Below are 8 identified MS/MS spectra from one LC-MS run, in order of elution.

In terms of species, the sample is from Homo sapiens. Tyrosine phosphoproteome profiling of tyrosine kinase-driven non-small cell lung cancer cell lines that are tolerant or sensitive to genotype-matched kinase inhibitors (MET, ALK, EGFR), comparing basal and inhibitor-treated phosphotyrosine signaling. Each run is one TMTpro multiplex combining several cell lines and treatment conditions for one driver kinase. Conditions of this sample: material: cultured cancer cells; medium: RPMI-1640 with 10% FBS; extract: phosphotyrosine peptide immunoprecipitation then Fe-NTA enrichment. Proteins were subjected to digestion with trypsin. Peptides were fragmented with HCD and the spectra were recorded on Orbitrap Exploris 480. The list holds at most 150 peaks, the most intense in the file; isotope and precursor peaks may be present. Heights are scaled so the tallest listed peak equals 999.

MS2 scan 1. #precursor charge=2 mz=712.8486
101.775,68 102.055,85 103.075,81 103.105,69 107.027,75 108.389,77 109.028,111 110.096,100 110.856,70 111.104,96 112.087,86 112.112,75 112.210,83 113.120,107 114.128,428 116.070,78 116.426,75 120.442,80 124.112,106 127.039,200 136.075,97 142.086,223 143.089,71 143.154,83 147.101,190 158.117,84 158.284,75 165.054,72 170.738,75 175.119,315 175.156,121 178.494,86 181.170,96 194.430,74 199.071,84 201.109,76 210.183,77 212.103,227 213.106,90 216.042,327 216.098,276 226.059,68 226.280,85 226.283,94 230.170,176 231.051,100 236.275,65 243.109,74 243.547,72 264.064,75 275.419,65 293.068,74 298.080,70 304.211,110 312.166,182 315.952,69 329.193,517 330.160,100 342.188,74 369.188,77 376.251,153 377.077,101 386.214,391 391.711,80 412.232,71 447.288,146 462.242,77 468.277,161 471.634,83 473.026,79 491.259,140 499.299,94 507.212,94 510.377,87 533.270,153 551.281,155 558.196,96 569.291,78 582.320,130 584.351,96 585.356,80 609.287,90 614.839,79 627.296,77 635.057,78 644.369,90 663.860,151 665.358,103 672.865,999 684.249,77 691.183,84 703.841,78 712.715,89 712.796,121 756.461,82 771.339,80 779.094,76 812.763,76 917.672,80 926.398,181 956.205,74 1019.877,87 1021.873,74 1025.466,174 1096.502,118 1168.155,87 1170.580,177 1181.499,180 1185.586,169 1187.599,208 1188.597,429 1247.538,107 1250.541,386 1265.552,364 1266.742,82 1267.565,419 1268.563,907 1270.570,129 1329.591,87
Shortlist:
1) [+304.2071]-YNTY[+79.9663]VAPGR	0.99
Chemical formula: C55[13C]7H95N14[15N]2O20P | Neutral mass: 1423.683 Da
Explained peaks: 112.087 = Imm-R-17; 136.075 = Imm-Y; 175.119 = y1; 216.042 = Imm-Y(ph); 312.166 = y3-17; 329.193 = y3; 468.277 = b1; 499.299 = y5; 582.320 = b2; 663.860 = precursor-98(2+); 665.358 = b3-18; 703.841 = precursor-18(2+); 926.398 = b4; 1025.466 = b5; 1096.502 = b6

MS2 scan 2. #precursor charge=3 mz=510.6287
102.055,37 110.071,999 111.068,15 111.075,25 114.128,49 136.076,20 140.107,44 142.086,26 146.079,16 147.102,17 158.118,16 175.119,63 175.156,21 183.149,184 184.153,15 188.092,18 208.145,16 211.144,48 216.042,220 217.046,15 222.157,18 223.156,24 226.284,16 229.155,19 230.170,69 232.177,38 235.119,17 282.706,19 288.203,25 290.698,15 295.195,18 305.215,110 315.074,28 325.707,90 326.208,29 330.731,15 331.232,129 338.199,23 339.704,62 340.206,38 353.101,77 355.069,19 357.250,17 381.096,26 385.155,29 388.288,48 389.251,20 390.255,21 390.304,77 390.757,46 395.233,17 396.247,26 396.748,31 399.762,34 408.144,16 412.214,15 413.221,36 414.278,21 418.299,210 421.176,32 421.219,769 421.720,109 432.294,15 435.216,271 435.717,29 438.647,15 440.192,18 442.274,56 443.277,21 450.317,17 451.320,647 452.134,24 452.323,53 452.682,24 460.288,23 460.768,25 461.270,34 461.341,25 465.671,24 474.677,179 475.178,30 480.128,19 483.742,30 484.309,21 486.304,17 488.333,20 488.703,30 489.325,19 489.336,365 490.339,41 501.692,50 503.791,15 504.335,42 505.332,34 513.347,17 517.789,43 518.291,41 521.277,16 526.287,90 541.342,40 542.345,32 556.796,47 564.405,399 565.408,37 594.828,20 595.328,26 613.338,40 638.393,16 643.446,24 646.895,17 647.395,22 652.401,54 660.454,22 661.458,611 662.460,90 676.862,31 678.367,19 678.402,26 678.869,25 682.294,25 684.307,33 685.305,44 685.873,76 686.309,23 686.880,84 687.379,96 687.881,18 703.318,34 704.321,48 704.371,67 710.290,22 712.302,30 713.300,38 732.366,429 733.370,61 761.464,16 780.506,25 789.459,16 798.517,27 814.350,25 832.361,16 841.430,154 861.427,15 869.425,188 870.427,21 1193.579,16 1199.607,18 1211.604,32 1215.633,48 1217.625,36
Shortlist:
1) [+304.2071]-LAY[+79.9663]HPLK[+304.2071]	0.99
Chemical formula: C57[13C]14H115N12[15N]4O18P | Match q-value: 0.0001 | Neutral mass: 1528.864 Da
Explained peaks: 110.071 = Imm-H; 111.075 = Imm-H 13C; 136.076 = Imm-Y; 183.149 = int PL-28; 184.153 = int PL-28 13C; 211.144 = int PL; 216.042 = Imm-Y(ph); 217.046 = Imm-Y(ph) 13C; 235.119 = int HP; 282.706 = y2(2+); 305.215 = cleaved tag; 315.074 = int AY[+79.9663]; 331.232 = y3(2+); 353.101 = int Y[+79.9663]H-28; 381.096 = int Y[+79.9663]H; 390.304 = a1; 399.762 = y4(2+); 418.299 = b1; 435.216 = b4(2+); 435.717 = b4(2+) 13C; 451.320 = y1; 452.134 = int AY[+79.9663]H; 452.323 = y1 13C; 461.341 = a2; 483.742 = b5(2+); 489.336 = b2; 490.339 = b2 13C; 521.277 = y5(2+); 556.796 = y6(2+); 564.405 = y2; 565.408 = y2 13C; 643.446 = y3-18; 661.458 = y3; 662.460 = y3 13C; 704.371 = a3; 732.366 = b3; 733.370 = b3 13C; 780.506 = y4-18; 798.517 = y4; 841.430 = a4; 869.425 = b4; 870.427 = b4 13C

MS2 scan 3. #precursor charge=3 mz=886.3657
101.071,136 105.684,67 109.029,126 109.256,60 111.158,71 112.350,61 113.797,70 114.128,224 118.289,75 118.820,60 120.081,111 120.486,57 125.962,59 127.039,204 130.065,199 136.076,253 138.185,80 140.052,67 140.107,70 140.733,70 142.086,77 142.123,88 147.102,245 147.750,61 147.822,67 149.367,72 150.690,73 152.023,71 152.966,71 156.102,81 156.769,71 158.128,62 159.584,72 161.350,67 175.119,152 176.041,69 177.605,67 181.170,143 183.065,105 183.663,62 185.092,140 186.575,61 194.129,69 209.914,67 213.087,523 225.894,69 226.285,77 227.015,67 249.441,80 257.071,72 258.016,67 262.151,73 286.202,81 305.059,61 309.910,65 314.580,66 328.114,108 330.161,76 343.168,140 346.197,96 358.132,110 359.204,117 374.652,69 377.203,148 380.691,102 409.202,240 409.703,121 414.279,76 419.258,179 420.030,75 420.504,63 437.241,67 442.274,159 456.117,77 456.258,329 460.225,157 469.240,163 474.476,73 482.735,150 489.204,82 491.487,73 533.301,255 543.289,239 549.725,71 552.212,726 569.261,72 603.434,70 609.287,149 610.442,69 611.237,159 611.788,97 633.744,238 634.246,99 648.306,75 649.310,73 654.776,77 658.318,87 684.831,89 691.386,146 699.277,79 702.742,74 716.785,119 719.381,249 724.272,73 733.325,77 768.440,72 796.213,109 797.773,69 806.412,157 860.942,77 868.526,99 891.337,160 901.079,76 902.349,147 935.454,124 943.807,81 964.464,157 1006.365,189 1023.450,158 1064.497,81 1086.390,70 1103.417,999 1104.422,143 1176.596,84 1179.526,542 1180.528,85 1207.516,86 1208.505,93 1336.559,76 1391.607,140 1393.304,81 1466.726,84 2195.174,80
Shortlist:
1) [+304.2071]-NNWSEEDPDYPDY[+79.9663]SGSQNR	0.99
Chemical formula: C103[13C]7H155N28[15N]2O45P | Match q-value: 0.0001 | Neutral mass: 2656.075 Da
Explained peaks: 101.071 = Imm-Q; 136.076 = Imm-Y; 175.119 = y1; 328.114 = int DPD; 419.258 = b1; 456.117 = int PDY[+79.9663]; 533.301 = b2; 552.212 = y9(2+); 633.744 = y10(2+); 634.246 = y10(2+) 13C; 648.306 = y6; 691.386 = a3; 719.381 = b3; 806.412 = b4; 891.337 = y7; 935.454 = b5; 1006.365 = y8; 1064.497 = b6; 1086.390 = y9-17; 1103.417 = y9; 1104.422 = y9 13C; 1179.526 = b7; 1180.528 = b7 13C; 1391.607 = b9

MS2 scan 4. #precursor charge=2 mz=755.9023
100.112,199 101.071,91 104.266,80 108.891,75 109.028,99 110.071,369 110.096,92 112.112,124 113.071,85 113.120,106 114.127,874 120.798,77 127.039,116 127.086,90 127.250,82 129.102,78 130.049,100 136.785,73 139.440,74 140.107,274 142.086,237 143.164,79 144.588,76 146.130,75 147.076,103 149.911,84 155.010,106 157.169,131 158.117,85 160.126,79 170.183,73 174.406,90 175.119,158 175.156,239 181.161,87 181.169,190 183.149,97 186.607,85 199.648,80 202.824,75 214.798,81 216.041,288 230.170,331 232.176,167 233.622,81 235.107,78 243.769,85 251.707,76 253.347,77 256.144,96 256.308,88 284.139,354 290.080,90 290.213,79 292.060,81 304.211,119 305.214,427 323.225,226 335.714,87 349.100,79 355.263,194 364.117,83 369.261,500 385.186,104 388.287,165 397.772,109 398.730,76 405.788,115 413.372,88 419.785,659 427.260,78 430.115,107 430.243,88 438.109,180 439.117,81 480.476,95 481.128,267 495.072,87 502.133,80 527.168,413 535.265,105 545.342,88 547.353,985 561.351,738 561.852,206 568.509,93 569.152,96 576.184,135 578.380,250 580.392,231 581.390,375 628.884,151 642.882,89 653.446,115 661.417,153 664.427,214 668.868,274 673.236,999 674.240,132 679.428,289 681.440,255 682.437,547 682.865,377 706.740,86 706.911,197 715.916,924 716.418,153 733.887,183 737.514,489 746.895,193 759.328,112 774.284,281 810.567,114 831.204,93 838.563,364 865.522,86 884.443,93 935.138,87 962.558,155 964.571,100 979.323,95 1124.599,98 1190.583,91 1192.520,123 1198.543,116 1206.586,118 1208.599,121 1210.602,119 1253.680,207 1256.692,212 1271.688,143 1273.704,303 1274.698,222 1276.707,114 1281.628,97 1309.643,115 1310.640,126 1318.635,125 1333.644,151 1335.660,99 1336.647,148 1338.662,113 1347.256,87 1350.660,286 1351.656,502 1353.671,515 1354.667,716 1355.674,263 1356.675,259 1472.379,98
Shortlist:
1) [+304.2071]-K[+304.2071]TMGT[+79.9663]ER	0.85
Chemical formula: C48[13C]14H110N13[15N]4O21PS | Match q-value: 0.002 | Neutral mass: 1509.790 Da
Explained peaks: 175.119 = y1; 305.214 = cleaved tag; 673.236 = y5; 674.240 = y5 13C; 706.911 = precursor-98(2+); 737.514 = b1; 746.895 = precursor-18(2+); 774.284 = y6; 810.567 = a2; 838.563 = b2

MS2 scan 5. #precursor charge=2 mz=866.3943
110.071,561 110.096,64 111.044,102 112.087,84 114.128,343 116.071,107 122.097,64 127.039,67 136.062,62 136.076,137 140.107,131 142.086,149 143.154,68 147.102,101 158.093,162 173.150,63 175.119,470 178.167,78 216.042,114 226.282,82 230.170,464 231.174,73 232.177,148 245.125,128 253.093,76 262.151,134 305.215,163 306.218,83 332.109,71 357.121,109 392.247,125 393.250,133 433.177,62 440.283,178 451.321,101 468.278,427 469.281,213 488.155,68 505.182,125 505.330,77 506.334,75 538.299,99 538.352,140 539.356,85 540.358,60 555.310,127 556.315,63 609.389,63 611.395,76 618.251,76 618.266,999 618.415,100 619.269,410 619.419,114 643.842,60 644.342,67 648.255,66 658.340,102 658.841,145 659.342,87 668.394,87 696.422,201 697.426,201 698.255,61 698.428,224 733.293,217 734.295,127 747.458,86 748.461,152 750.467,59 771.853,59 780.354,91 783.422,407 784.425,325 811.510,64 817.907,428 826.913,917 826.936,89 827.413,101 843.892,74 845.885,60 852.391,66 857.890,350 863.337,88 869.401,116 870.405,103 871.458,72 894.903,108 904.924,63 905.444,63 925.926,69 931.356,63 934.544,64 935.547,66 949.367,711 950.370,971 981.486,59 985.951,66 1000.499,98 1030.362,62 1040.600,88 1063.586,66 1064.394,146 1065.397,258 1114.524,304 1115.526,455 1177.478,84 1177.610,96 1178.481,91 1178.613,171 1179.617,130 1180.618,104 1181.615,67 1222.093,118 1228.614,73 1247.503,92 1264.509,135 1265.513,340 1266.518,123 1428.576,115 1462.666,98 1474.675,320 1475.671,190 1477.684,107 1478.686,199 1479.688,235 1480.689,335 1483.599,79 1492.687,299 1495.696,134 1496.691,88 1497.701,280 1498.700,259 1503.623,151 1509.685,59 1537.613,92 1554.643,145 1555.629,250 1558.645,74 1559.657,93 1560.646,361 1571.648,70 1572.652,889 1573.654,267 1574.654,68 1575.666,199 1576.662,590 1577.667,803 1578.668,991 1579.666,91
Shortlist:
1) [+304.2071]-YSLDSEDLY[+79.9663]SR	0.99
Chemical formula: C66[13C]7H112N15[15N]2O29P | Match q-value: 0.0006 | Neutral mass: 1730.774 Da
Explained peaks: 112.087 = Imm-R-17; 136.076 = Imm-Y; 158.093 = y1-17; 175.119 = y1; 216.042 = Imm-Y(ph); 245.125 = y2-17; 262.151 = y2; 305.215 = cleaved tag; 332.109 = int DSE; 440.283 = a1; 468.278 = b1; 469.281 = b1 13C; 488.155 = y3-17; 505.182 = y3; 555.310 = b2; 556.315 = b2 13C; 618.266 = y4; 619.269 = y4 13C; 668.394 = b3; 733.293 = y5; 734.295 = y5 13C; 783.422 = b4; 784.425 = b4 13C; 931.356 = y7-18; 949.367 = y7; 981.486 = b6-18; 1064.394 = y8; 1114.524 = b7; 1177.478 = y9; 1178.481 = y9 13C; 1264.509 = y10

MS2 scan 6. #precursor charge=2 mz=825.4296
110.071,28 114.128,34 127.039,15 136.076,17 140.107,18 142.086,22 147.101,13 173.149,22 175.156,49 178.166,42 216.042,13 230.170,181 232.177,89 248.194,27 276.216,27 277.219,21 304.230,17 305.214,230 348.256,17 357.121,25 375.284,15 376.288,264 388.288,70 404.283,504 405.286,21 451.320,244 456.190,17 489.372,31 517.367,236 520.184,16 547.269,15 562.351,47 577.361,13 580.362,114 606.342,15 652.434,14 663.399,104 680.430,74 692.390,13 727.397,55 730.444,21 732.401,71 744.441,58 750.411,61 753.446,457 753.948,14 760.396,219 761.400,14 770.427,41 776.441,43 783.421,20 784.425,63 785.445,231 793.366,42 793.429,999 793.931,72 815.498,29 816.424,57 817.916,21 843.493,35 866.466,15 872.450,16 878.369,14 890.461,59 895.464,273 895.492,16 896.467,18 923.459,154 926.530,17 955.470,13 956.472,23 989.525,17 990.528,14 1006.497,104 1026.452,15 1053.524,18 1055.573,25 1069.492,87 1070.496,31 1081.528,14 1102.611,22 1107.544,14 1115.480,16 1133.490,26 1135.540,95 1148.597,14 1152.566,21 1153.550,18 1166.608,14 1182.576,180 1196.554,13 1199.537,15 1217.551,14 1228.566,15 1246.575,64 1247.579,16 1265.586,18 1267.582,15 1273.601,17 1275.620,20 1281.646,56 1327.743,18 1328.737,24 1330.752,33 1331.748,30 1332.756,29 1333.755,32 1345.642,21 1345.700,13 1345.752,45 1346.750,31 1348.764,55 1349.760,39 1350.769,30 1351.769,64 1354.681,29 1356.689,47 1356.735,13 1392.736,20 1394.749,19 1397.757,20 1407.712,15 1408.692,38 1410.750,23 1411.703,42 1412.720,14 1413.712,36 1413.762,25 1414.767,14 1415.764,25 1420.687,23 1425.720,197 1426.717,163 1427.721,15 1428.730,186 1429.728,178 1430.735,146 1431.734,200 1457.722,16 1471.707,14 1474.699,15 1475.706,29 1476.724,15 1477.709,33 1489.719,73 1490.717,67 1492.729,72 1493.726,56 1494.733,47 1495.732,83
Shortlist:
1) [+304.2071]-VLY[+79.9663]YM[+15.9949]EK[+304.2071]	0.99
Chemical formula: C61[13C]14H119N10[15N]4O22PS | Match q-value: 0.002 | Neutral mass: 1648.845 Da
Explained peaks: 136.076 = Imm-Y; 216.042 = Imm-Y(ph); 305.214 = cleaved tag; 376.288 = a1; 404.283 = b1; 405.286 = b1 13C; 451.320 = y1; 489.372 = a2; 517.367 = b2; 520.184 = int LY[+79.9663]Y; 562.351 = y2-18; 580.362 = y2; 663.399 = y3-64; 727.397 = y3; 732.401 = a3; 760.396 = b3; 761.400 = b3 13C; 776.441 = precursor-98(2+); 793.429 = precursor-64(2+); 793.931 = precursor-64(2+) 13C; 816.424 = precursor-18(2+); 872.450 = y4-18; 890.461 = y4; 895.464 = a4; 896.467 = a4 13C; 923.459 = b4; 1006.497 = b5-64; 1069.492 = y5-64; 1070.496 = y5-64 13C; 1115.480 = y5-18; 1133.490 = y5; 1135.540 = b6-64; 1182.576 = y6-64; 1199.537 = b6; 1228.566 = y6-18; 1246.575 = y6; 1247.579 = y6 13C

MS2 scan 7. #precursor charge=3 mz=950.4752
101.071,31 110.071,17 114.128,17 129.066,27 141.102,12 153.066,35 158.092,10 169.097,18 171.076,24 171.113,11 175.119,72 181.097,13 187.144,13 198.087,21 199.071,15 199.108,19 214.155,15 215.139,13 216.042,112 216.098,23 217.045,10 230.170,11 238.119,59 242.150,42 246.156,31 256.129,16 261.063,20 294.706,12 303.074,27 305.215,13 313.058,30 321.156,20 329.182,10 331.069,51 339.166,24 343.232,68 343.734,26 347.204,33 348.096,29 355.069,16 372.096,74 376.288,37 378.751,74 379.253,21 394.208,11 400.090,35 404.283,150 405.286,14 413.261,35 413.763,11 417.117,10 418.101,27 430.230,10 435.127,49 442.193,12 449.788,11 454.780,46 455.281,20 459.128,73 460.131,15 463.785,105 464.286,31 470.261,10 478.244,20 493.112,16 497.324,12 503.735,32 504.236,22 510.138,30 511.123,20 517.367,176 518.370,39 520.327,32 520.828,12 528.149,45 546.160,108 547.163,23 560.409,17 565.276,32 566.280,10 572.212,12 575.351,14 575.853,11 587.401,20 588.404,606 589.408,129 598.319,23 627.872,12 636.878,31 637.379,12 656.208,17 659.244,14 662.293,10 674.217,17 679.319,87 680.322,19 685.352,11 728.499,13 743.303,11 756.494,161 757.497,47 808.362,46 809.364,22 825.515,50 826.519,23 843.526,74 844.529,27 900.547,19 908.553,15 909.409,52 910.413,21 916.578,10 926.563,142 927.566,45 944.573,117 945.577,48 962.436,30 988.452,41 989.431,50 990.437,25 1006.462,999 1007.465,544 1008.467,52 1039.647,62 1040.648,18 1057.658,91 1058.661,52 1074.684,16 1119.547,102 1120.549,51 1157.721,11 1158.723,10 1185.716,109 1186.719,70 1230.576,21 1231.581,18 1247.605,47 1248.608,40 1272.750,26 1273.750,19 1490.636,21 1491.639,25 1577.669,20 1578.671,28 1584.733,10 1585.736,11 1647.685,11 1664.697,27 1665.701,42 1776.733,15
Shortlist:
1) [+304.2071]-VLAPASTLQSSY[+79.9663]QIPTENSMTAR	0.99
Chemical formula: C113[13C]7H199N30[15N]2O43PS | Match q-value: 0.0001 | Neutral mass: 2848.404 Da
Explained peaks: 101.071 = Imm-Q; 141.102 = int AP-28; 158.092 = y1-17; 169.097 = int AP; 171.113 = int PT-28; 175.119 = y1; 181.097 = int PT-18; 187.144 = int TL-28; 198.087 = int QS-18; 199.108 = int PT; 214.155 = int LQ-28; 215.139 = int TL; 216.042 = Imm-Y(ph); 216.098 = int QS; 217.045 = Imm-Y(ph) 13C; 238.119 = int PAS-18; 242.150 = int LQ; 246.156 = y2; 256.129 = int PAS; 303.074 = int SY[+79.9663]-28; 305.215 = cleaved tag; 313.058 = int SY[+79.9663]-18; 329.182 = int LQS; 331.069 = int SY[+79.9663]; 347.204 = y3; 372.096 = int Y[+79.9663]Q; 376.288 = a1; 400.090 = int SSY[+79.9663]-18; 404.283 = b1; 405.286 = b1 13C; 418.101 = int SSY[+79.9663]; 430.230 = int STLQ; 442.193 = int PTEN; 459.128 = int SY[+79.9663]Q; 460.131 = int SY[+79.9663]Q 13C; 470.261 = int PASTL; 478.244 = y4; 503.735 = y9(2+); 504.236 = y9(2+) 13C; 517.367 = b2; 518.370 = b2 13C; 546.160 = int QSSY[+79.9663]; 547.163 = int QSSY[+79.9663] 13C; 560.409 = a3; 565.276 = y5; 566.280 = y5 13C; 572.212 = int SY[+79.9663]QI; 588.404 = b3; 589.408 = b3 13C; 598.319 = int PASTLQ; 662.293 = y6-17; 679.319 = y6; 680.322 = y6 13C; 728.499 = a5; 756.494 = b5; 757.497 = b5 13C; 808.362 = y7; 809.364 = y7 13C; 825.515 = b6-18; 826.519 = b6-18 13C; 843.526 = b6; 844.529 = b6 13C; 909.409 = y8; 910.413 = y8 13C; 916.578 = a7; 926.563 = b7-18; 927.566 = b7-18 13C; 944.573 = b7; 945.577 = b7 13C; 988.452 = y9-18; 989.431 = y9-17; 990.437 = y9-17 13C; 1006.462 = y9; 1007.465 = y9 13C; 1008.467 = y9 13C2; 1039.647 = b8-18; 1040.648 = b8-18 13C; 1057.658 = b8; 1058.661 = b8 13C; 1119.547 = y10; 1120.549 = y10 13C; 1157.721 = a9; 1158.723 = a9 13C; 1185.716 = b9; 1186.719 = b9 13C; 1230.576 = y11-17; 1231.581 = y11-17 13C; 1247.605 = y11; 1248.608 = y11 13C; 1272.750 = b10; 1273.750 = b10 13C; 1490.636 = y12; 1491.639 = y12 13C; 1577.669 = y13; 1578.671 = y13 13C; 1647.685 = y14-17; 1664.697 = y14; 1665.701 = y14 13C

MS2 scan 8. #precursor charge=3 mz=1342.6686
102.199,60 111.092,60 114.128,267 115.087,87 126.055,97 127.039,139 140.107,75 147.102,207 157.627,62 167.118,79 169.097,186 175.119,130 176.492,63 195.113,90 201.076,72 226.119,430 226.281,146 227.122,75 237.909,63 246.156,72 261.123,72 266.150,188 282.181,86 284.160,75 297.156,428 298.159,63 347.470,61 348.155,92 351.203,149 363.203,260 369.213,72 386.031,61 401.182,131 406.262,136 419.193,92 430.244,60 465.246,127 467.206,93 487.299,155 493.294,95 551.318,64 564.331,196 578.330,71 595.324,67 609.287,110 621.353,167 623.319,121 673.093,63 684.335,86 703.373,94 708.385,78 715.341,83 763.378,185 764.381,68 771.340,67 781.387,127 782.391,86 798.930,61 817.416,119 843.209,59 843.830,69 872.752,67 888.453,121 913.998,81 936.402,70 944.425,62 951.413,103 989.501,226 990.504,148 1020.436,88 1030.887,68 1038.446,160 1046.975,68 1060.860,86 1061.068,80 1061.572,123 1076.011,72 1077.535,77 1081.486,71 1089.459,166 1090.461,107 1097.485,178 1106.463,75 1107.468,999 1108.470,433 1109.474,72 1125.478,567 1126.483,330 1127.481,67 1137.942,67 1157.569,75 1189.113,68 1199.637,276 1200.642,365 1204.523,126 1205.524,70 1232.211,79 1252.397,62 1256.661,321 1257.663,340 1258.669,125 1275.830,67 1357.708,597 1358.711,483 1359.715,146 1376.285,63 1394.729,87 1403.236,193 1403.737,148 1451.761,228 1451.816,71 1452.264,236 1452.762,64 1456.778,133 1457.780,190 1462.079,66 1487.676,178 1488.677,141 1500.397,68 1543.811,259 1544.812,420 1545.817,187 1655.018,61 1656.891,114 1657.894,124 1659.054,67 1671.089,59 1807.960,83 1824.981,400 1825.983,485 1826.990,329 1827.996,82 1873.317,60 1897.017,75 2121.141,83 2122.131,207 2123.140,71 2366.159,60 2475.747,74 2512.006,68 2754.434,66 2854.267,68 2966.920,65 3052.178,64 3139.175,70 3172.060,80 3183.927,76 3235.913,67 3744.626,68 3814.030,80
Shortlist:
1) [+304.2071]-TSAGSY[+79.9663]SSPPPAPYSAPQAPALSVTGPITANSEQIAR	0.99
Chemical formula: C167[13C]7H275N44[15N]2O61P | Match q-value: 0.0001 | Neutral mass: 4024.984 Da
Explained peaks: 167.118 = int PP-28; 169.097 = int PA; 175.119 = y1; 195.113 = int PP; 226.119 = int PQ; 227.122 = int PQ 13C; 246.156 = y2; 261.123 = int PY; 266.150 = int PPA; 282.181 = int PAL; 297.156 = int APQ; 298.159 = int APQ 13C; 348.155 = int PYS; 363.203 = int PPPA; 369.213 = int PALS; 406.262 = b1; 419.193 = int APYS; 465.246 = int PQAPA; 487.299 = y4; 493.294 = b2; 564.331 = b3; 578.330 = int PQAPAL; 621.353 = b4; 623.319 = int PPPAPY; 703.373 = y6; 708.385 = b5; 817.416 = y7; 888.453 = y8; 951.413 = b6; 989.501 = y9; 990.504 = y9 13C; 1020.436 = b7-18; 1038.446 = b7; 1061.068 = y21(2+); 1061.572 = y21(2+) 13C; 1097.485 = a8; 1107.468 = b8-18; 1108.470 = b8-18 13C; 1109.474 = b8-18 13C2; 1125.478 = b8; 1126.483 = b8 13C; 1127.481 = b8 13C2; 1199.637 = y11; 1200.642 = y11 13C; 1204.523 = b9-18; 1205.524 = b9-18 13C; 1256.661 = y12; 1257.663 = y12 13C; 1258.669 = y12 13C2; 1357.708 = y13; 1358.711 = y13 13C; 1359.715 = y13 13C2; 1456.778 = y14; 1457.780 = y14 13C; 1487.676 = b12; 1488.677 = b12 13C; 1543.811 = y15; 1544.812 = y15 13C; 1545.817 = y15 13C2; 1656.891 = y16; 1657.894 = y16 13C; 1807.960 = y18-17; 1824.981 = y18; 1825.983 = y18 13C; 1826.990 = y18 13C2; 1827.996 = y18 13C3; 2121.141 = y21; 2122.131 = y21 13C; 2123.140 = y21 13C2